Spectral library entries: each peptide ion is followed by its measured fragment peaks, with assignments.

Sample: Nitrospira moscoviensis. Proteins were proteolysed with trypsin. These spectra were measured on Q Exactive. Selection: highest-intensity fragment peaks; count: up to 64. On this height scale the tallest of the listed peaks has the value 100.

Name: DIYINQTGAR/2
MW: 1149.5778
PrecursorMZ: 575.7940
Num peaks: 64
84.081 7
86.097 97 imm L/I
88.039 3 a1
96.939 2
101.071 3 imm Q
110.071 8
112.087 2 imm R-NH3
115.086 2
129.102 18
136.075 100 imm Y
141.102 4
147.112 6
155.116 3
156.101 4
158.092 3 y1-NH3
175.118 20 y1
183.112 3
187.144 4
193.096 40
201.123 97 a2
215.138 5
221.091 23
226.117 4
228.133 2 internal IN
229.116 29 b2
243.108 4 internal NQ
244.129 2
244.164 6
246.154 4 y2
249.159 34 internal IY-CO
277.154 4 internal IY
288.203 3
301.191 6
303.176 6 y3
334.173 3
343.167 2
347.158 4
360.197 5
382.175 2
387.198 3 y4-NH3
392.179 8 b3
404.223 10 y4
409.228 12
465.770 8
473.281 14
514.269 2 y5-H2O
515.250 3 y5-NH3
532.282 9 y5
557.346 2
558.315 4
601.375 23
629.297 8 y6-NH3
646.324 58 y6
657.281 3
716.402 17
742.399 5
759.406 31 y7
799.432 3
800.413 3
817.449 37
819.444 2
922.470 27 y8
930.537 10
931.520 3
Assignment confidence: firm

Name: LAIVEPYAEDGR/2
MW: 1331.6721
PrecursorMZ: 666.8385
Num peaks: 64
110.071 12
120.081 23
129.102 80
130.086 11
136.075 26 imm Y
141.102 18
147.112 26
157.133 20 a2
167.055 10
169.096 21
171.148 8
175.118 22 y1
183.149 9
185.091 15
185.128 48 b2
185.163 20
197.128 16
199.107 12
201.123 14
203.065 8
204.134 24
213.086 17
213.159 18
215.138 61
225.122 11
226.081 7
227.101 20
229.117 12
232.139 43 y2
235.107 7
239.093 8
243.133 51
246.180 18
253.190 10
270.106 8
284.195 9 internal AIV
296.158 9
296.194 8
298.211 30 b3
304.160 8
314.171 8
340.184 7
342.201 17
359.026 44
367.232 10
404.180 9 y7++
413.237 8 internal AIVE
414.269 65
470.307 15
485.304 12
556.341 10
607.362 19
627.378 16
673.318 11
710.301 11 y6
790.434 14
807.359 100 y7
837.406 7
891.472 10
918.397 8 y8-H2O
920.477 8
936.398 21 y8
992.515 13
1035.463 31 y9
Assignment confidence: firm

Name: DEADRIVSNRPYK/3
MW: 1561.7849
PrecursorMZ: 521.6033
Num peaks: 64
110.072 26
112.088 11 imm R-NH3
115.086 8
120.081 8
127.087 12
129.103 76 y1-H2O
130.087 29 y1-NH3
136.076 21 imm Y
147.113 28 y1
157.060 7
167.056 11
175.090 16
175.119 42
177.007 30
181.061 48
185.166 10
195.018 8
199.072 22
199.181 7
203.085 12
217.082 100 a2
226.119 7
244.166 6
245.077 46 b2
255.110 7
279.136 10
299.062 24
301.060 27
316.169 7
326.148 7
343.173 9 internal ADR
346.974 6
358.184 10 internal SNR
387.202 9
407.228 13 y3
456.758 6
502.788 9
558.325 7 y9-NH3++
560.802 7
566.835 14 y9++
578.794 7 b10++
587.240 20 b5
595.818 32
598.332 9
624.345 13 y10++
636.311 15
637.323 6
647.351 8
650.862 9 y11-H2O++
651.355 18 y11-NH3++
659.866 71 y11++
672.337 6 a6
677.373 8 y5
694.854 10
697.404 7
700.328 16 b6
710.400 8
717.854 22
724.387 9 y12++
746.397 8 y6-H2O
747.388 7
764.407 46 y6
863.476 9 y7
868.474 8
Assignment confidence: firm